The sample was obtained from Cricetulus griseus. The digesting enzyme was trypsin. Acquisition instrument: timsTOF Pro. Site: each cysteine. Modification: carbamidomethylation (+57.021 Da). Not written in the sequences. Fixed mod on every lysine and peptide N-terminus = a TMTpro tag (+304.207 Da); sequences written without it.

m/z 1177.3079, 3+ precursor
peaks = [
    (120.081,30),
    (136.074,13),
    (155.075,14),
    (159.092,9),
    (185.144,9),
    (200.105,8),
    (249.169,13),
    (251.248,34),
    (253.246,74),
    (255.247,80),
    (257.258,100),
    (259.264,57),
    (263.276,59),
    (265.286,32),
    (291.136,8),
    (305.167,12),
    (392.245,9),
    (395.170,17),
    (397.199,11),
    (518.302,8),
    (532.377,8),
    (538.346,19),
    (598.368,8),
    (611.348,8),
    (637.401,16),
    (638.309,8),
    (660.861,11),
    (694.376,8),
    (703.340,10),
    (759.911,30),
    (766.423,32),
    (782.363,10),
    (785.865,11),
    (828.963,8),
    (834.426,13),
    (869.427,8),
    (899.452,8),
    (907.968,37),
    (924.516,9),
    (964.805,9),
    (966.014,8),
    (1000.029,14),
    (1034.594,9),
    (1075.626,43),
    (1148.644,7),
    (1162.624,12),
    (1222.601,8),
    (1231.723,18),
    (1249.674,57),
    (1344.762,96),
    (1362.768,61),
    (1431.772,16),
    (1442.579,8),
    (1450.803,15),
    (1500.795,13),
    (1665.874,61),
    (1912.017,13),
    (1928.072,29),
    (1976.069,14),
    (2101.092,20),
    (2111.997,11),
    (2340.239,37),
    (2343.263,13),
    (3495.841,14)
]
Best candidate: LLMSDGLNTLSSFMLATQLNPLVEGEK [about even]
Precursor neutral mass: 3528.902 Da
Peaks accounted for: {"b10-H2O": 1344.762, "b13-H2O": 1665.874, "b10": 1362.768, "b9": 1249.674, "y7": 1075.626, "y4": 766.423, "imm(F)": 120.081, "b11-H2O": 1431.772, "y15-H2O": 1976.069, "b7": 1034.594, "b8": 1148.644}